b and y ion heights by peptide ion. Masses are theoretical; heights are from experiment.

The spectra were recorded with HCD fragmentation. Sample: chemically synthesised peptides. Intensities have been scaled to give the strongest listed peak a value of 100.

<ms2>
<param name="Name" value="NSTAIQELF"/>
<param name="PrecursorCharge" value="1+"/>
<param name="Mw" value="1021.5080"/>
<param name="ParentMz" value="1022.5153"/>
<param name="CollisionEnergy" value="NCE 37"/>
<mz_array>166.086 202.082 279.170 303.130 374.167 487.251 615.310 744.352</mz_array>
<intensity_array>23 100 14 39 73 17 3 4</intensity_array>
<label>"y1" "b2" "y2" "b3" "b4" "b5" "b6" "b7"</label>
</ms2>

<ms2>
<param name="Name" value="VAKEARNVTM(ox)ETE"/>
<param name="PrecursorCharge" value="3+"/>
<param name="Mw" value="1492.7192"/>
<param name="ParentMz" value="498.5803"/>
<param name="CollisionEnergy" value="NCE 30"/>
<mz_array>148.060 171.113 249.108 299.208 328.198 385.219 434.754 485.277 499.287 558.795 623.316 655.389 662.314 673.840 769.432 868.500 969.548 1116.583 1245.626</mz_array>
<intensity_array>100 21 38 3 1 5 10 25 2 48 48 1 1 11 3 6 4 1 1</intensity_array>
<label>"y1" "b2" "y2" "b3" "b6++" "b7++" "b8++" "b9++" "b5" "b10++" "b11++" "b6" "y11++" "b12++" "b7" "b8" "b9" "b10" "b11"</label>
</ms2>

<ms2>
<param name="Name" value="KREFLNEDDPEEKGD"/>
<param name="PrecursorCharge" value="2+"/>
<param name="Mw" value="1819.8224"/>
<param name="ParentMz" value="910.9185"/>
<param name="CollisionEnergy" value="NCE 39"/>
<mz_array>134.045 191.066 285.203 319.161 414.246 448.204 459.246 516.759 561.314 574.273 577.246 622.799 674.299 674.398 687.320 788.441 844.400 917.484 1032.511 1147.538 1244.591 1373.633</mz_array>
<intensity_array>2 2 12 70 9 17 3 7 10 16 2 2 19 10 3 14 2 13 44 100 1 5</intensity_array>
<label>"y1" "y2" "b2" "y3" "b3" "y4" "b7++" "b8++" "b4" "b9++" "y5" "b10++" "y6" "b5" "b11++" "b6" "b14++" "b7" "b8" "b9" "b10" "b11"</label>
</ms2>

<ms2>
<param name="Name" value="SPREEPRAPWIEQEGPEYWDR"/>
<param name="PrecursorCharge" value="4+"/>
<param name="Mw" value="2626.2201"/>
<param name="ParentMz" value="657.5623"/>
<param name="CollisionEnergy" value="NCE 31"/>
<mz_array>175.119 185.092 238.616 290.146 320.148 341.193 402.872 426.720 433.196 440.567 461.706 470.236 476.225 483.581 510.765 569.281 599.278 603.804 639.289 660.346 724.868 768.331 788.897 852.432 853.418 865.384 881.929 922.405 994.977 1051.448 1076.508 1179.506 1308.549</mz_array>
<intensity_array>27 1 1 14 3 1 5 3 57 1 15 2 39 2 2 5 16 87 54 100 98 22 46 1 31 43 39 40 6 14 1 4 1</intensity_array>
<label>"y1" "b2" "y3++" "y2" "y4++" "b3" "b10+++" "b7++" "y6++" "b11+++" "y7++" "b4" "y3" "b12+++" "b9++" "b14+++" "b5" "b10++" "y4" "b11++" "b12++" "y5" "b13++" "b7" "b14++" "y6" "b15++" "y7" "b17++" "y8" "b18++" "y9" "y10"</label>
</ms2>

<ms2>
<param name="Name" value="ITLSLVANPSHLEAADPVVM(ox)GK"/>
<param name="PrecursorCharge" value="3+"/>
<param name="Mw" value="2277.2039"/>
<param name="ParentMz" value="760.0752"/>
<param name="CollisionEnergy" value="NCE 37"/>
<mz_array>147.113 204.134 215.139 328.223 351.170 415.255 450.238 452.234 528.339 641.827 646.359 733.869 761.386 826.409 832.423 903.460 932.485 1032.503 1145.587 1466.731</mz_array>
<intensity_array>22 42 100 3 85 20 44 5 4 14 94 14 13 9 11 15 6 17 10 5</intensity_array>
<label>"y1" "y2" "b2" "b3" "y3" "b4" "y4" "y9++" "b5" "y12++" "y6" "y14++" "y7" "y16++" "y8" "y9" "y18++" "y10" "y11" "y14"</label>
</ms2>

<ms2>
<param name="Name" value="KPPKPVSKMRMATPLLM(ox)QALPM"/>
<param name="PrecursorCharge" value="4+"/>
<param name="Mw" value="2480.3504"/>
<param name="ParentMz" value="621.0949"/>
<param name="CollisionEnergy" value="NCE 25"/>
<mz_array>150.058 226.155 247.111 360.195 451.303 517.295 554.990 583.308 592.684 641.696 676.389 684.382 708.061 726.913 745.756 831.981 888.523 962.041 1026.070 1061.589</mz_array>
<intensity_array>2 4 100 2 1 2 3 2 12 17 2 33 66 4 20 7 14 6 1 7</intensity_array>
<label>"y1" "b2" "y2" "y3" "b4" "b14+++" "b15+++" "y15+++" "b16+++" "b17+++" "b12++" "b18+++" "b19+++" "b13++" "b20+++" "b15++" "b16++" "b17++" "b18++" "b19++"</label>
</ms2>

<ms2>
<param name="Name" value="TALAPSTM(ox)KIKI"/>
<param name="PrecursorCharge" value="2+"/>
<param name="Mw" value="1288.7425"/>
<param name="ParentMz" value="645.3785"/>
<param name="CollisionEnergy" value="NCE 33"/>
<mz_array>173.092 260.197 286.176 357.213 467.276 501.376 502.794 559.336 648.411 749.459 836.491 933.544 1004.581 1030.560 1117.665</mz_array>
<intensity_array>74 13 96 16 52 4 11 4 3 6 10 100 23 3 8</intensity_array>
<label>"b2" "y2" "b3" "b4" "y8++" "y4" "y9++" "y10++" "y5" "y6" "y7" "y8" "y9" "b10" "y10"</label>
</ms2>

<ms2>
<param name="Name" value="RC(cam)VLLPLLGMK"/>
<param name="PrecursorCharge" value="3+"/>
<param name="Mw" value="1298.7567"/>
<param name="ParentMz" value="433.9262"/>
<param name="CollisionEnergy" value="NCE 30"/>
<mz_array>147.113 265.149 278.153 317.139 329.701 335.175 416.207 448.259 529.292 561.343 642.376 658.396 771.480 852.512</mz_array>
<intensity_array>12 2 2 5 34 19 49 27 100 19 35 80 6 2</intensity_array>
<label>"y1" "b4++" "y2" "b2" "y6++" "y3" "b3" "y4" "b4" "y5" "b5" "y6" "y7" "b7"</label>
</ms2>

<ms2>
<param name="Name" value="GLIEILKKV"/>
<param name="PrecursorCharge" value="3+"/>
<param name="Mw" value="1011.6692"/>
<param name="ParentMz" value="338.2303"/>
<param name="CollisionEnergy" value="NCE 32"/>
<mz_array>118.086 171.113 246.181 300.726 365.247 374.276 421.789 487.360 600.444 729.487</mz_array>
<intensity_array>12 21 100 5 12 70 19 42 56 41</intensity_array>
<label>"y1" "b2" "y2" "y5++" "y6++" "y3" "y7++" "y4" "y5" "y6"</label>
</ms2>

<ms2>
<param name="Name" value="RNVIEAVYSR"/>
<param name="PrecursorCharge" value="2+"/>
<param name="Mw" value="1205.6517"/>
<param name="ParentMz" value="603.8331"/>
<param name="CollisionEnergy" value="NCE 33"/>
<mz_array>175.119 262.151 271.151 306.677 342.195 370.220 391.730 425.214 483.304 516.777 524.283 595.320 612.346 683.383 724.362 782.452 837.446 936.515 945.515 1032.547 1050.558</mz_array>
<intensity_array>15 2 2 1 1 1 1 2 1 1 1 100 10 8 5 14 6 5 6 4 12</intensity_array>
<label>"y1" "y2" "b2" "b5++" "b6++" "b3" "b7++" "y3" "b4" "b9++" "y4" "y5" "b5" "b6" "y6" "b7" "y7" "y8" "b8" "b9" "y9"</label>
</ms2>